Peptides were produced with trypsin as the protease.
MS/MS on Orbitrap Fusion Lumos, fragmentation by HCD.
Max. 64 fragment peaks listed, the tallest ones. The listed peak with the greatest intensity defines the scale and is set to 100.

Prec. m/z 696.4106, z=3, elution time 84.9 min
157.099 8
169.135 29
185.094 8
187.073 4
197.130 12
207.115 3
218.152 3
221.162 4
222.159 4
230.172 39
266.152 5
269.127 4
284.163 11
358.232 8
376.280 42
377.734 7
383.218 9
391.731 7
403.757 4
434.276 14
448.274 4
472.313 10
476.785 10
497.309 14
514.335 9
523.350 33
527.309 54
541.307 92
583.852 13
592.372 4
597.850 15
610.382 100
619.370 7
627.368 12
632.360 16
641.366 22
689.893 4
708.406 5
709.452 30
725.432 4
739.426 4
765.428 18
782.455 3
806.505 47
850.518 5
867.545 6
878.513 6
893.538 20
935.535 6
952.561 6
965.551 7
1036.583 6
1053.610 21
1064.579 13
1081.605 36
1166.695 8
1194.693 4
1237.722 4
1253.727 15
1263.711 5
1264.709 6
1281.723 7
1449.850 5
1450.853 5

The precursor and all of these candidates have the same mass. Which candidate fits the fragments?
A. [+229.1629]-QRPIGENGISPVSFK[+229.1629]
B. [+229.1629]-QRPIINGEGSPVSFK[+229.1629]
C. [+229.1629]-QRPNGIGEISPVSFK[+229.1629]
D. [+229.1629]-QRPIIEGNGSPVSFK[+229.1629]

Answer: C
Ion types: b and y; matched: 17 for A, 15 for B, 23 for C and 16 for D.

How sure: 99%
Assignments: 157.099 SP-CO internal, 169.135 PV-CO internal, 185.094 SP internal, 187.073 GE internal, 197.130 PV internal, 230.172 whole tag, 266.152 SPV-H2O internal, 269.127 PNG internal, 284.163 SPV internal, 358.232 b1, 376.280 y1, 383.218 b5-NH3^2, 391.731 b5^2, 403.757 y5^2, 448.274 b6^2, 476.785 b7^2, 497.309 b2-NH3, 514.335 b2, 523.350 y2, 541.307 b8^2, 592.372 y3-H2O, 597.850 b9^2, 610.382 y3, 632.360 b10-H2O^2, 641.366 b10^2, 689.893 b11^2, 708.406 b4-NH3, 709.452 y4, 725.432 b4, 739.426 b12^2, 765.428 b5-NH3, 782.455 b5, 806.505 y5, 878.513 b6-NH3, 893.538 y6, 935.535 b7-NH3, 952.561 b7, 1053.610 a8, 1064.579 b8-NH3, 1081.605 b8, 1166.695 a9, 1194.693 b9, 1253.727 a10, 1263.711 b10-H2O, 1264.709 b10-H2O isotope, 1281.723 b10